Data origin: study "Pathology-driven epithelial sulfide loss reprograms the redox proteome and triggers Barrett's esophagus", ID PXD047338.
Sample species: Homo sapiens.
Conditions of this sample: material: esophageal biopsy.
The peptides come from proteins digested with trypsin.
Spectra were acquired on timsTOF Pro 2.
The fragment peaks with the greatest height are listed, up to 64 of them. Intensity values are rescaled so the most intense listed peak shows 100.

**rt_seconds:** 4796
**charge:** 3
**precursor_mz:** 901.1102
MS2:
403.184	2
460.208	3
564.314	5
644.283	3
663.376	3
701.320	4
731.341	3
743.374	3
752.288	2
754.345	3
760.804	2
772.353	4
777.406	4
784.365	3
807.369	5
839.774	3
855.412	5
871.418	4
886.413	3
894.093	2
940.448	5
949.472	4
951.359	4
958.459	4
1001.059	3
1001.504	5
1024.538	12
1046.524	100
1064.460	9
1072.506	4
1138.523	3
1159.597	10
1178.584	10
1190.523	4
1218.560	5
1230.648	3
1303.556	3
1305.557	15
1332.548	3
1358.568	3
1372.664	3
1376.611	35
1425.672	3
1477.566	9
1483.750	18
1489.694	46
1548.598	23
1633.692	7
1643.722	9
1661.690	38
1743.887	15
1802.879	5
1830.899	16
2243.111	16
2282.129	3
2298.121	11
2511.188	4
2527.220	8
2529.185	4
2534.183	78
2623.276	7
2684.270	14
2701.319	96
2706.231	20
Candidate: unidentified
Neutral mass: 2700.309 Da